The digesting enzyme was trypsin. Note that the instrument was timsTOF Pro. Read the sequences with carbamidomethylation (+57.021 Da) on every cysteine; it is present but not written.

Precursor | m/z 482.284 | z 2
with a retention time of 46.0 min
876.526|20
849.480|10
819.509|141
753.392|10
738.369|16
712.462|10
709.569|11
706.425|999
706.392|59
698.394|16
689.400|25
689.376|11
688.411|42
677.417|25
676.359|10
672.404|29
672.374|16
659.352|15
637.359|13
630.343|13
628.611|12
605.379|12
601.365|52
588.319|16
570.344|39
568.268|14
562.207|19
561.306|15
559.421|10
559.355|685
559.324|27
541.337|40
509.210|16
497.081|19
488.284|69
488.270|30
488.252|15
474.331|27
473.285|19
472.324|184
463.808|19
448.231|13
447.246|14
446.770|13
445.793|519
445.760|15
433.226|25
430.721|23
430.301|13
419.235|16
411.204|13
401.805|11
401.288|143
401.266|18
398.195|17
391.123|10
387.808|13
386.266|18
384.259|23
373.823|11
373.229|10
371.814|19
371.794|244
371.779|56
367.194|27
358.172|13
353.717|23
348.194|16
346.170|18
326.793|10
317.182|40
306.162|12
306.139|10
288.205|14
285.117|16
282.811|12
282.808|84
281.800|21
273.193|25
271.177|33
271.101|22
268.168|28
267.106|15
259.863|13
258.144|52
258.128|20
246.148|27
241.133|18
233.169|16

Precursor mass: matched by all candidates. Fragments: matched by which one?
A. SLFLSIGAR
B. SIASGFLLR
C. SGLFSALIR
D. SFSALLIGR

Option C. b and y ions that find a matching peak: 2 for A, 5 for B, 10 for C and 1 for D.

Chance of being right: 0.99
Interpreted peaks:
ion	m/z
y2 +IR	288.205
y3 +L	401.288
y4 +A	472.324
y5 +S	559.355
y6 +F	706.425
y6++	353.717
y7 +L	819.509
y8 +G	876.526
b3 +SGL	258.144
b7	676.359
y2-NH3	271.177
y3-NH3	384.259
y5-H2O	541.337
y6-H2O	688.411
y6-NH3	689.400
precursor-H2O++	473.285
int. LFS	348.194